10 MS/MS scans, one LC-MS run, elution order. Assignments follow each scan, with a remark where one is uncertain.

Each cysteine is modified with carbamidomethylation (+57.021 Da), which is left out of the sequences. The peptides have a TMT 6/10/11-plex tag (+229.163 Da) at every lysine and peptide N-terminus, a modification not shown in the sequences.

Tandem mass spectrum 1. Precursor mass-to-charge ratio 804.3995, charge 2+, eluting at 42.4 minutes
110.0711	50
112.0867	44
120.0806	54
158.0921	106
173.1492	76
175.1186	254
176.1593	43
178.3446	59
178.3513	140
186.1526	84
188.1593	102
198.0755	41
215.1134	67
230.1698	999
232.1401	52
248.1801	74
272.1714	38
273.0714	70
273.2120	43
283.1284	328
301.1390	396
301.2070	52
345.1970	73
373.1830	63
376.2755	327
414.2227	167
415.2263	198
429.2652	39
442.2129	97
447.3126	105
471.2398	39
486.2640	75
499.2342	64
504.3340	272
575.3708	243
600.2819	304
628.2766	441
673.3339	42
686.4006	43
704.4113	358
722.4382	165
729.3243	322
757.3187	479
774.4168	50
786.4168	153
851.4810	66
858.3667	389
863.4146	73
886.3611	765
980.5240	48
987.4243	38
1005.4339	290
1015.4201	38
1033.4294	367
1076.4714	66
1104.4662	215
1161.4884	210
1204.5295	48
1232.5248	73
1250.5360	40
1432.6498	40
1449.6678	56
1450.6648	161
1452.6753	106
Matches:
1. DD[Dehydrated]GEEEFAGAK - 0.85
Modified residues: dehydration on D2
Calculated monoisotopic mass: 1606.7881 Da
Intensity explained: 63%
Cleavages seen: 10 of 10
Matched peaks: 230.1698 tag ion; 886.3611 b6; 757.3187 b5; 628.2766 b4; 858.3667 a6; 1033.4294 b7; 376.2755 y1; 729.3243 a5; 600.2819 a4; 1005.4339 a7; 504.3340 y3; 575.3708 y4; 1104.4662 b8; 1161.4884 b9; 722.4382 y5; 447.3126 y2; 442.2129 b2; 1232.5248 b10; 345.1970 b1; 1076.4714 a8; 851.4810 y6; 499.2342 b3; 120.0806 Imm-F; 1204.5295 a10; 980.5240 y7; 471.2398 a3; 1015.4201 b7-H2O

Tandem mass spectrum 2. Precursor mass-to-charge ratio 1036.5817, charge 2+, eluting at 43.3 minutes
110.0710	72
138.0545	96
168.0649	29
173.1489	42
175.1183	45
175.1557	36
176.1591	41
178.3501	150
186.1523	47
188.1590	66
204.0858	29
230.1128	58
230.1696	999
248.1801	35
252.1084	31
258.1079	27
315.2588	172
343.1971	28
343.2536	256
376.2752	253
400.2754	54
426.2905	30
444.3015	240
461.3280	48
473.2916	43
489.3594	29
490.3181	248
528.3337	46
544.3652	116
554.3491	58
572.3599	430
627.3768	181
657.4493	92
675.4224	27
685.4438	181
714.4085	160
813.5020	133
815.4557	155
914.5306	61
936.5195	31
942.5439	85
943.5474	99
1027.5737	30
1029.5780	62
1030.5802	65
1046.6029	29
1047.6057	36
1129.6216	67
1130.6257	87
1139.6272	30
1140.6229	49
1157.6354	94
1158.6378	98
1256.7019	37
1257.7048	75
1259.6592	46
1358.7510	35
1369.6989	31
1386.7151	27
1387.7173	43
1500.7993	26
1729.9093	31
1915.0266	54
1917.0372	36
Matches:
1. LTQIQESQVTSHNK at M+1 - 0.99
Modified residues: only the fixed ones
Calculated monoisotopic mass: 2070.1475 Da
Intensity explained: 81%
Cleavages seen: 13 of 13
Matched peaks: 230.1696 tag ion; 572.3599 b3; 343.2536 b1; 376.2752 y1; 490.3181 y2; 444.3015 b2; 627.3768 y3; 685.4438 b4; 315.2588 a1; 714.4085 y4; 815.4557 y5; 813.5020 b5; 544.3652 a3; 943.5474 b6 M+1; 1158.6378 b8 M+1; 1157.6354 b8; 657.4493 a4; 1130.6257 y8 M+1; 942.5439 b6; 1257.7048 b9 M+1; 110.0710 Imm-H; 1129.6216 y8; 1030.5802 b7 M+1; 1029.5780 b7; 914.5306 y6; 230.1128 int TQ; 554.3491 b3-H2O; 1140.6229 b8-H2O M+1; 473.2916 y2-NH3; 1387.7173 y10 M+1; 1256.7019 b9; 252.1084 int HN; 1369.6989 y10-NH3; 426.2905 b2-H2O; 1027.5737 prec-NH3++; 1139.6272 b8-H2O; 343.1971 int TQI; 258.1079 int QE; 1386.7151 y10

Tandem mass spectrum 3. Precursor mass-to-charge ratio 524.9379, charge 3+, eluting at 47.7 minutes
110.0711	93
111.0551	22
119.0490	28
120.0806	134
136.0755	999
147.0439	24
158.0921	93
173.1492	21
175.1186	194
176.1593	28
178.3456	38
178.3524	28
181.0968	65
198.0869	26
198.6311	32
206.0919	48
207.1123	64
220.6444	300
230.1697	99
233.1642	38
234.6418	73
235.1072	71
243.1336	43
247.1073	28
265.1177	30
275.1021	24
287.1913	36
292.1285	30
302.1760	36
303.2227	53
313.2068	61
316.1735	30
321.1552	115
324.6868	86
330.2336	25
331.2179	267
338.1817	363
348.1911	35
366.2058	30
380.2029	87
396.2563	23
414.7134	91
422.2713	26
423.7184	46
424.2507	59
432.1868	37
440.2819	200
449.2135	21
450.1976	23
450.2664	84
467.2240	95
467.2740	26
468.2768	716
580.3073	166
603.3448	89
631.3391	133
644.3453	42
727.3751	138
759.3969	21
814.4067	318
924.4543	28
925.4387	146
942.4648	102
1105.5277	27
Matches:
1. THYQSFLEYR - 0.99
Modified residues: only the fixed ones
Calculated monoisotopic mass: 1571.7935 Da
Intensity explained: 81%
Cleavages seen: 9 of 9
Matched peaks: 136.0755 Imm-Y; 468.2768 b2; 338.1817 y2; 814.4067 y6; 331.2179 b1; 440.2819 a2; 175.1186 y1; 580.3073 y4; 925.4387 y7-NH3; 727.3751 y5; 120.0806 Imm-F; 631.3391 b3; 321.1552 y2-NH3; 942.4648 y7; 230.1697 tag ion; 467.2240 y3; 110.0711 Imm-H; 158.0921 y1-NH3; 414.7134 b5-H2O++; 603.3448 a3; 380.2029 b4++; 450.2664 b2-H2O; 234.6418 b2++; 235.1072 int SF; 207.1123 int SF-CO; 303.2227 a1; 423.7184 b5++; 243.1336 int LE; 348.1911 int SFL; 292.1285 int YQ; 316.1735 b3++; 924.4543 y7-H2O; 1105.5277 y8; 450.1976 y3-NH3; 759.3969 b4; 449.2135 y3-H2O

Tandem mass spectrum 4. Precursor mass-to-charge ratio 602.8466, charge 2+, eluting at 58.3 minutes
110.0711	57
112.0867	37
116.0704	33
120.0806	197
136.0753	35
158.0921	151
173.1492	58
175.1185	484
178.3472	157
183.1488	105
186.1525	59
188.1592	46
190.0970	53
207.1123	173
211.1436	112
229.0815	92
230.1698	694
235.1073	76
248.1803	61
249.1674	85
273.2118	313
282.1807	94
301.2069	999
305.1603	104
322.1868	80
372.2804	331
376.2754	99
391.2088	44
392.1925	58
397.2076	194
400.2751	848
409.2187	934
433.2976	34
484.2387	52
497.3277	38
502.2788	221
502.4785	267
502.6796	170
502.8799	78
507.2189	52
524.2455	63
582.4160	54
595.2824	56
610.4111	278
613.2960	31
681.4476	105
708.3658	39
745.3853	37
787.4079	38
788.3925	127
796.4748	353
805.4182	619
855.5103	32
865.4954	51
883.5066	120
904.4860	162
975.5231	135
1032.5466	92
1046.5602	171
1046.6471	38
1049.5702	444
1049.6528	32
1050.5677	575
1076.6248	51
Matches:
1. AVPLADSFR - 0.99
Modified residues: only the fixed ones
Calculated monoisotopic mass: 1203.6815 Da
Intensity explained: 72%
Cleavages seen: 8 of 8
Matched peaks: 301.2069 b1; 409.2187 y3; 400.2751 b2; 230.1698 tag ion; 805.4182 y7; 175.1185 y1; 796.4748 b6; 372.2804 a2; 273.2118 a1; 610.4111 b4; 120.0806 Imm-F; 397.2076 int PLAD; 207.1123 int SF-CO; 904.4860 y8; 158.0921 y1-NH3; 788.3925 y7-NH3; 883.5066 b7; 211.1436 int PL; 681.4476 b5; 183.1488 int PL-CO; 305.1603 y2-NH3; 282.1807 int PLA; 322.1868 y2; 235.1073 int SF; 524.2455 y4; 392.1925 y3-NH3; 595.2824 y5; 582.4160 a4; 507.2189 y4-NH3; 484.2387 int PLADS; 865.4954 b7-H2O; 391.2088 y3-H2O; 708.3658 y6; 497.3277 b3; 787.4079 y7-H2O; 112.0867 Imm-R-NH3; 855.5103 a7

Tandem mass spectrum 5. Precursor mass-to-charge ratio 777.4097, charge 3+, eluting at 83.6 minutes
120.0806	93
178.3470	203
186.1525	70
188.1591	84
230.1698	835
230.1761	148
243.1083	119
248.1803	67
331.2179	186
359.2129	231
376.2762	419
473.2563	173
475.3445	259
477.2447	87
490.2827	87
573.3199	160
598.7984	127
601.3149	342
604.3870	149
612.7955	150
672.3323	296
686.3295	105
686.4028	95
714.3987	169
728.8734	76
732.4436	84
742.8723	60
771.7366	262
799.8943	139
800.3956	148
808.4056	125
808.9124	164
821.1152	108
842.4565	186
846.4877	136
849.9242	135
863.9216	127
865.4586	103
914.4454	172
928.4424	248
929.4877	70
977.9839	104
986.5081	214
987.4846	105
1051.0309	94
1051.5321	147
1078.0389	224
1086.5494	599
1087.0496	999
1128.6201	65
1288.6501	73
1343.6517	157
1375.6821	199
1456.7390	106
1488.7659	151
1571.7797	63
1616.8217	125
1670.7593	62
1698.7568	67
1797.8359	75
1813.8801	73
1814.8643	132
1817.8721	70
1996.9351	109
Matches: unidentified

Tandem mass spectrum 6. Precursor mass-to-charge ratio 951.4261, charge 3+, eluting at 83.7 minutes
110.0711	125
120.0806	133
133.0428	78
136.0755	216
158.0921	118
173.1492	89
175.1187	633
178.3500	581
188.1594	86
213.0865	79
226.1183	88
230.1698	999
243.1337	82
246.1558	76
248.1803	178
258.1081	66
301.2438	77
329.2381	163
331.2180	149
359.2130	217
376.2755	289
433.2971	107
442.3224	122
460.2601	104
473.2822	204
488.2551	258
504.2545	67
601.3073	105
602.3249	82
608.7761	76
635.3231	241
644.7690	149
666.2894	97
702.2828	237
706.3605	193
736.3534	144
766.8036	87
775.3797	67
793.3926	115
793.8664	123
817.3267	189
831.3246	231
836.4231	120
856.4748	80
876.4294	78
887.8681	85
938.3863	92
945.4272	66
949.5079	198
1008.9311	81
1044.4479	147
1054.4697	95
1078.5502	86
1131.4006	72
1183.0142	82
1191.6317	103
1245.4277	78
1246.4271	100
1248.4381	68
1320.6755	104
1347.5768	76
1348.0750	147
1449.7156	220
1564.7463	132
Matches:
1. EEFASTCPDDEEIELAYEQVAR and a sodium ion in place of a proton (+21.982 Da), position not fixed by the fragments - 0.90
Matched peaks: 230.1698 tag ion; 175.1187 y1; 488.2551 b2; 635.3231 b3; 1449.7156 y12; 359.2130 b1; 136.0755 Imm-Y; 473.2822 y4; 949.5079 y8; 706.3605 b4; 331.2180 a1; 120.0806 Imm-F; 1564.7463 y13; 836.4231 y7; 158.0921 y1-NH3; 793.3926 b5; 460.2601 a2; 1320.6755 y11; 1191.6317 y10; 1054.4697 b7; 1078.5502 y9; 243.1337 int EI; 602.3249 y5; 1183.0142 y20++; 133.0428 Imm-C(cam); 876.4294 b6-H2O; 246.1558 y2; 775.3797 b5-H2O; 258.1081 int EQ; 945.4272 prec-H2O+++

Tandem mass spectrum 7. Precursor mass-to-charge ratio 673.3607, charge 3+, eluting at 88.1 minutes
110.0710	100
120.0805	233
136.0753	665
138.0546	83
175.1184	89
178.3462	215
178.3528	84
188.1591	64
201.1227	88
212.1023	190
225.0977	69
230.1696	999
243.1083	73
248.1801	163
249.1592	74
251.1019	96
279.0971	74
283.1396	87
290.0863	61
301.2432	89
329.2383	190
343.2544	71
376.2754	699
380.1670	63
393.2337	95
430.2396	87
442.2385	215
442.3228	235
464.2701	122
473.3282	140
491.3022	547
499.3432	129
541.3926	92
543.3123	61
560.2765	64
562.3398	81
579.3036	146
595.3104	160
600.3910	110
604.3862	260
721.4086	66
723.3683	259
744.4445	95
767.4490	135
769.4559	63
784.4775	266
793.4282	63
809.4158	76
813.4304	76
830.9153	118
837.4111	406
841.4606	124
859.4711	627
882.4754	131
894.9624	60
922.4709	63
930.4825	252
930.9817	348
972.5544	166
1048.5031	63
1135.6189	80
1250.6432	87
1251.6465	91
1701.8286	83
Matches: unknown

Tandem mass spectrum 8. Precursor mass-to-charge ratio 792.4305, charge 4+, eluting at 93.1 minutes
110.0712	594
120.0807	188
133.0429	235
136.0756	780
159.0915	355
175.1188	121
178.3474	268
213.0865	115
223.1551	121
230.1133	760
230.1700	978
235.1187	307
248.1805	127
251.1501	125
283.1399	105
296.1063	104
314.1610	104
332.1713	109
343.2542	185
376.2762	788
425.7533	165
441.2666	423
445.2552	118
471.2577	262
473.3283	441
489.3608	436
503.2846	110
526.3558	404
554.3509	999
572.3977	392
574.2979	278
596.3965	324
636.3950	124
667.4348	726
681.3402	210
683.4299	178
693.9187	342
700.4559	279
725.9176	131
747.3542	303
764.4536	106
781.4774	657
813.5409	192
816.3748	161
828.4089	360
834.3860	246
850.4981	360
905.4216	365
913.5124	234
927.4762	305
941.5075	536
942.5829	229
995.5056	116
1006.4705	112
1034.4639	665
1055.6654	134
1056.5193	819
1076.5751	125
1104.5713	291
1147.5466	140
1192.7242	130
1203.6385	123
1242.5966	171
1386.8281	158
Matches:
1. PNILNCYVTQFHPPHIEIQM[Oxidation]LK - 0.99
Modified residues: oxidation on M20
Calculated monoisotopic mass: 3165.6873 Da
Intensity explained: 57%
Cleavages seen: 12 of 21
Matched peaks: 554.3509 b3; 230.1700 tag ion; 376.2762 y1; 136.0756 Imm-Y; 667.4348 b4; 781.4774 b5; 110.0712 Imm-H; 941.5075 b6; 489.3608 y2; 441.2666 b2; 526.3558 a3; 572.3977 y3-CH4SO; 693.9187 y10-CH4SO++; 1104.5713 b7; 700.4559 y4-CH4SO; 574.2979 int PPHIE; 133.0429 Imm-C(cam); 913.5124 a6; 942.5829 y6-CH4SO; 813.5409 y5-CH4SO; 120.0807 Imm-F; 1386.8281 y10-CH4SO; 1055.6654 y7-CH4SO; 725.9176 y10++; 1192.7242 y8-CH4SO; 1076.5751 a7; 636.3950 y3; 1203.6385 b8; 445.2552 int PPHI; 332.1713 int HPP; 764.4536 y4

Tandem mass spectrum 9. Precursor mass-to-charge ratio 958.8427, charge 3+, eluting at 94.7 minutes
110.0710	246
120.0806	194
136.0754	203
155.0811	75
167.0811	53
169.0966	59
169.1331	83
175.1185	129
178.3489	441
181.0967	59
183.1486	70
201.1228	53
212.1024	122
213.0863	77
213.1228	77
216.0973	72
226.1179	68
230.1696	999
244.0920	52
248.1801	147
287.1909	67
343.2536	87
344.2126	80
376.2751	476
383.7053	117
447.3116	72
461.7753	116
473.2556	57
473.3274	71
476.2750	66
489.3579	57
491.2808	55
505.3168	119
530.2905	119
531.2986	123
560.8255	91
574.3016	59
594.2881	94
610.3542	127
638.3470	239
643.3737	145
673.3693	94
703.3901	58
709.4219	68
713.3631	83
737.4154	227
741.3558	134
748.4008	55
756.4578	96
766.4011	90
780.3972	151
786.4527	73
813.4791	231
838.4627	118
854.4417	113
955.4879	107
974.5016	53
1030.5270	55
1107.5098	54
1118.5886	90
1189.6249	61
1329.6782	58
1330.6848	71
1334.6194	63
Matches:
1. NWLLGHLGM[Oxidation]YLPNEAGLQDEK at M+2 - 0.95
Modified residues: oxidation on M9
Calculated monoisotopic mass: 2871.4995 Da
Intensity explained: 40%
Cleavages seen: 11 of 20
Matched peaks: 230.1696 tag ion; 376.2751 y1; 110.0710 Imm-H; 813.4791 b5; 136.0754 Imm-Y; 643.3737 b3; 531.2986 b2 M+1; 505.3168 y2; 530.2905 b2; 756.4578 b4; 560.8255 b8++; 1118.5886 y8; 344.2126 b1; 1330.6848 y10 M+1; 1329.6782 y10; 748.4008 y4

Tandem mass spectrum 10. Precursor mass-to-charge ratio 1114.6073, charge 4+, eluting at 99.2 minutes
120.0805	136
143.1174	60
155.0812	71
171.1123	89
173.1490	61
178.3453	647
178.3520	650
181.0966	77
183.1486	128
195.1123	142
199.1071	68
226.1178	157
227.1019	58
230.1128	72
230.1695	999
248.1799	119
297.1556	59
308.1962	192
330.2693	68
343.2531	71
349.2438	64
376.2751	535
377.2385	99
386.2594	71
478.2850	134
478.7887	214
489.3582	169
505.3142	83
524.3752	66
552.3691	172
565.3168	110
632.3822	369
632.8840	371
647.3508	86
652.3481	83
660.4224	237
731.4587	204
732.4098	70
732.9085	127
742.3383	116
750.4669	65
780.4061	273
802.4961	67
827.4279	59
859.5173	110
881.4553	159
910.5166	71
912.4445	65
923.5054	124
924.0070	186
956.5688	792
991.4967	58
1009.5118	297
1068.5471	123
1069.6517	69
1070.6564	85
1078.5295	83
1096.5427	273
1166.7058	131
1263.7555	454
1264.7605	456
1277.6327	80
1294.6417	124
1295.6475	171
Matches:
1. FTSSQTQSPTPPKPPSPSFELGLSSFPPLPGAAGNLK at M+1 - 0.99
Modified residues: only the fixed ones
Calculated monoisotopic mass: 4453.4142 Da
Intensity explained: 77%
Cleavages seen: 20 of 36
Matched peaks: 230.1695 tag ion; 956.5688 y8; 376.2751 y1; 1264.7605 y11 M+1; 1263.7555 y11; 632.8840 y11++ M+1; 632.3822 y11++; 1009.5118 b7; 1096.5427 b8; 780.4061 b5; 660.4224 y4; 478.7887 y8++; 731.4587 y5; 308.1962 int PPL; 924.0070 b13++ M+1; 552.3691 int PPK; 1295.6475 b10 M+1; 489.3582 y2; 881.4553 b6; 226.1178 int PGA; 195.1123 int PP; 120.0805 Imm-F; 478.2850 b2; 1166.7058 y10; 923.5054 b13++; 1294.6417 b10; 1068.5471 a8; 859.5173 y7; 565.3168 b3; 377.2385 b1; 171.1123 int LG; 1070.6564 y9 M+1; 652.3481 b4; 1078.5295 b8-H2O; 181.0966 int PT-H2O; 230.1128 int QT; 155.0812 int PG; 1069.6517 y9; 199.1071 int PT; 802.4961 y6; 750.4669 int PTPPK; 349.2438 a1; 143.1174 int LG-CO; 297.1556 int PGAA; 991.4967 b7-H2O

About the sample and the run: Species listed for the study: Homo sapiens and Mus musculus. Recorded for this sample: material: patient-derived xenograft tumor; clinical group: ER-positive breast cancer; fraction: 04. Peptides were produced with trypsin as the protease. Spectra were recorded on LTQ Orbitrap using HCD fragmentation.